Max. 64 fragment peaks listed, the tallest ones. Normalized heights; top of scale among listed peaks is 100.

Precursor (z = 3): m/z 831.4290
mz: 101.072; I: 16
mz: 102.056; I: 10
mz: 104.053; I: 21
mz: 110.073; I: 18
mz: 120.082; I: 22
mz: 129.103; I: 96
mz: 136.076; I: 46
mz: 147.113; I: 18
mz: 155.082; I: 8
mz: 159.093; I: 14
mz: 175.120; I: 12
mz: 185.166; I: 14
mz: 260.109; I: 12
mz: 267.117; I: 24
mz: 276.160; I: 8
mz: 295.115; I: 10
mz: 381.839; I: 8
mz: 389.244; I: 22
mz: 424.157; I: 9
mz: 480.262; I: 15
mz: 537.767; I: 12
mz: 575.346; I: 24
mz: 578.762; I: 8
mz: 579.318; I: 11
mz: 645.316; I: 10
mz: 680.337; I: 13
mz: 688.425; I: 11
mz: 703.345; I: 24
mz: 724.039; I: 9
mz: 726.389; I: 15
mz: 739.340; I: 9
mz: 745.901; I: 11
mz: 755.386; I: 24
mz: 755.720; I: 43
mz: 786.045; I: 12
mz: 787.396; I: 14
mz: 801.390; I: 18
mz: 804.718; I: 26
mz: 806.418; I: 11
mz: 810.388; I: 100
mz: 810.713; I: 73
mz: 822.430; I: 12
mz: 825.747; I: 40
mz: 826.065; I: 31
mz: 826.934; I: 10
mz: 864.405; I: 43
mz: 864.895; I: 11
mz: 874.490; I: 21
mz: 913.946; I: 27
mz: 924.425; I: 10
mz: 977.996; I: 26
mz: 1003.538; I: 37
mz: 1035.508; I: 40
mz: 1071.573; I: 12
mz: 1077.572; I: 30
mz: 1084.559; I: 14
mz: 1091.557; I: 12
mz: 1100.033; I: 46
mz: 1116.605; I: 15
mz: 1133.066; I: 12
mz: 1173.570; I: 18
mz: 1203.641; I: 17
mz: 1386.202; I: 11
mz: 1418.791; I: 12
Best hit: KMENTVKQDSGASLEDALSVLEK
Assignment confidence: very high
Elemental formula: C104H178N28O40S
Monoisotopic mass: 2491.2476 Da
Matched intensity: 36%
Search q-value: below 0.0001
Neutral mass: 2491.265 Da
Order taken from the database: K1-V6, K7-Q8, S10-A12, D16-A17, S19-V20
Interpreted peaks:
mz: 101.072; I: 16; label: immonium Q
mz: 102.056; I: 10; label: immonium E
mz: 104.053; I: 21; label: immonium M
mz: 110.073; I: 18; label: unknown
mz: 120.082; I: 22; label: unknown
mz: 129.103; I: 96; label: y1-H2O
mz: 136.076; I: 46; label: unknown
mz: 147.113; I: 18; label: y1
mz: 155.082; I: 8; label: unknown
mz: 159.093; I: 14; label: unknown
mz: 175.120; I: 12; label: unknown
mz: 185.166; I: 14; label: unknown
mz: 260.109; I: 12; label: unknown
mz: 267.117; I: 24; label: unknown
mz: 276.160; I: 8; label: y2
mz: 295.115; I: 10; label: unknown
mz: 381.839; I: 8; label: unknown
mz: 389.244; I: 22; label: y3
mz: 424.157; I: 9; label: unknown
mz: 480.262; I: 15; label: b8^2+
mz: 537.767; I: 12; label: b9^2+
mz: 575.346; I: 24; label: y5
mz: 578.762; I: 8; label: unknown
mz: 579.318; I: 11; label: unknown
mz: 645.316; I: 10; label: b12^2+
mz: 680.337; I: 13; label: unknown
mz: 688.425; I: 11; label: y6
mz: 703.345; I: 24; label: b6
mz: 724.039; I: 9; label: unknown
mz: 726.389; I: 15; label: unknown
mz: 739.340; I: 9; label: unknown
mz: 745.901; I: 11; label: unknown
mz: 755.386; I: 24; label: unknown
mz: 755.720; I: 43; label: unknown
mz: 786.045; I: 12; label: unknown
mz: 787.396; I: 14; label: unknown
mz: 801.390; I: 18; label: b15-NH3^2+
mz: 804.718; I: 26; label: unknown
mz: 806.418; I: 11; label: unknown
mz: 810.388; I: 100; label: unknown
mz: 810.713; I: 73; label: unknown
mz: 822.430; I: 12; label: unknown
mz: 825.747; I: 40; label: precursor-NH3^3+
mz: 826.065; I: 31; label: unknown
mz: 826.934; I: 10; label: unknown
mz: 864.405; I: 43; label: unknown
mz: 864.895; I: 11; label: unknown
mz: 874.490; I: 21; label: y8
mz: 913.946; I: 27; label: unknown
mz: 924.425; I: 10; label: unknown
mz: 977.996; I: 26; label: unknown
mz: 1003.538; I: 37; label: y9
mz: 1035.508; I: 40; label: unknown
mz: 1071.573; I: 12; label: unknown
mz: 1077.572; I: 30; label: unknown
mz: 1084.559; I: 14; label: unknown
mz: 1091.557; I: 12; label: unknown
mz: 1100.033; I: 46; label: b21-H2O^2+
mz: 1116.605; I: 15; label: y10
mz: 1133.066; I: 12; label: unknown
mz: 1173.570; I: 18; label: b22^2+
mz: 1203.641; I: 17; label: y11
mz: 1386.202; I: 11; label: unknown
mz: 1418.791; I: 12; label: unknown

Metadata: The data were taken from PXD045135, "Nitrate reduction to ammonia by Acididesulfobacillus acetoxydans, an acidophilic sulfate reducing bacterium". This sample is of Acididesulfobacillus acetoxydans origin. Conditions of this sample: strain: DSM 29876; material: cells; medium: anoxic basal medium with glycerol and yeast extract; time: mid-exponential phase; treatment: nitrate as electron acceptor (20 mM nitrate). The protease here was trypsin. For these measurements the instrument was Orbitrap Exploris 480 and fragmentation was done by HCD.